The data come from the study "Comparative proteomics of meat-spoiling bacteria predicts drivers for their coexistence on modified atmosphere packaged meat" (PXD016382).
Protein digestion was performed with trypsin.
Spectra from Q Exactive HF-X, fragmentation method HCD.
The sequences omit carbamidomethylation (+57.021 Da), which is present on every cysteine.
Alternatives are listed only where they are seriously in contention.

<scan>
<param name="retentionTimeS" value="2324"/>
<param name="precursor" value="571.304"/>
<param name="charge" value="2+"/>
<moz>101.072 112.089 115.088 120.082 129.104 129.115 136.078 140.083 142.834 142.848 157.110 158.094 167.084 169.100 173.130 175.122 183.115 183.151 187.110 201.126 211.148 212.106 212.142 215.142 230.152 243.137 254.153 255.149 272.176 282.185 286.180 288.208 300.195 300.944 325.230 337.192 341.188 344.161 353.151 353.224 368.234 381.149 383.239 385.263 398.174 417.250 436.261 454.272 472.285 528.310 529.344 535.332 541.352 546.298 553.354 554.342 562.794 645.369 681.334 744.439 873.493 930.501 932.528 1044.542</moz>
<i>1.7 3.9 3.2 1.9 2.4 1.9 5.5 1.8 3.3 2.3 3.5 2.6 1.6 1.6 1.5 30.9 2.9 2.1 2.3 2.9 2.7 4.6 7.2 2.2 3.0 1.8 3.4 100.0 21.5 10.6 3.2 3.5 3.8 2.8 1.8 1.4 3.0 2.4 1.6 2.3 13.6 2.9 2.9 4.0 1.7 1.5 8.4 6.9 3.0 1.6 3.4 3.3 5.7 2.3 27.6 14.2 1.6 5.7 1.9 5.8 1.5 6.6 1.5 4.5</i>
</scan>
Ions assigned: 175.122 [y1 +R], 288.208 [y2 +L], 417.250 [y3 +E], 546.298 [y4 +E], 645.369 [y5 +V], 744.439 [y6 +V], 873.493 [y7 +E], 930.501 [y8 +G], 1044.542 [y9 +N], 212.106 [b2 +PN], 398.174 [b4 +GE], 157.110 [y1-H2O], 158.094 [y1-NH3], 381.149 [b4-NH3], 562.794 [parent-NH3²⁺], 112.089 [imm. R-NH3], 129.115 [imm. R]
Potential peptides:
1. PNGEVVEELR - very strong, 99%
Mods: none
Intensity explained: 21%
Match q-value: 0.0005
Protein match: Phosphoglycerate kinase (pgk, A0A1D2KJJ8)
Organism: Brochothrix thermosphacta
Precursor neutral mass: 1140.593 Da
Stretches of unproven order: none